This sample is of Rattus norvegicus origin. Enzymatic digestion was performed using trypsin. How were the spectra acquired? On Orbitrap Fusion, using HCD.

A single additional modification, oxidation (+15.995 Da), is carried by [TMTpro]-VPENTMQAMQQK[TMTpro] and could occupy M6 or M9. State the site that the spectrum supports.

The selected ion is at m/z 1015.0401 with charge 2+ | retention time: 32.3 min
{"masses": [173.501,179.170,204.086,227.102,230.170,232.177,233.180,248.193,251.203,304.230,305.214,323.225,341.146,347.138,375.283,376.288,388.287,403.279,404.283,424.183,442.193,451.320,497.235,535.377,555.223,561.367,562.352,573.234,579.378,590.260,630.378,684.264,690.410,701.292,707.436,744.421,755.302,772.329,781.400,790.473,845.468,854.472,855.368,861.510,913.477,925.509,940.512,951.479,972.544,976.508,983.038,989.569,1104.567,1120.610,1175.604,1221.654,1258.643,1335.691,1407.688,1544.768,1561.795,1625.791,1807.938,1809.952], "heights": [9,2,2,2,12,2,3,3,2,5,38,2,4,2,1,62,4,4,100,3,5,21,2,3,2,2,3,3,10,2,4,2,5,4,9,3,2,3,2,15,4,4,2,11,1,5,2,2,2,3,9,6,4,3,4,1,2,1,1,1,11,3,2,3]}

Putting the modification on M9 matches y5 at 925.509, b7 at 1104.567 and b8 at 1175.604; putting it on M6 does not. M9 bears the modification, and the peptide is [TMTpro]-VPENTMQAM[Oxidation]QQK[TMTpro].

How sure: 99%
Annotation: 404.283 [b1], 376.288 [a1], 305.214 [tag ion], 451.320 [y1], 790.473 [y4-CH4SO], 861.510 [y5-CH4SO], 1561.795 [y11-CH4SO], 579.378 [y2], 983.038 [precursor-CH4SO^2], 707.436 [y3], 989.569 [y6-CH4SO], 442.193 [int(PENT)], 925.509 [y5], 690.410 [y3-NH3], 1104.567 [b7], 1175.604 [b8], 854.472 [y4], 845.468 [b5], 630.378 [b3], 341.146 [int(PEN)], 701.292 [int(PENTMQ)], 1120.610 [y7-CH4SO], 1625.791 [y11], 744.421 [b4], 976.508 [b6], 562.352 [y2-NH3], 573.234 [int(PENTM)], 561.367 [y2-H2O], 227.102 [int(PE)], 1258.643 [b9-CH4SO], 347.138 [int(NTM)], 1335.691 [y9-CH4SO], 1221.654 [y8-CH4SO]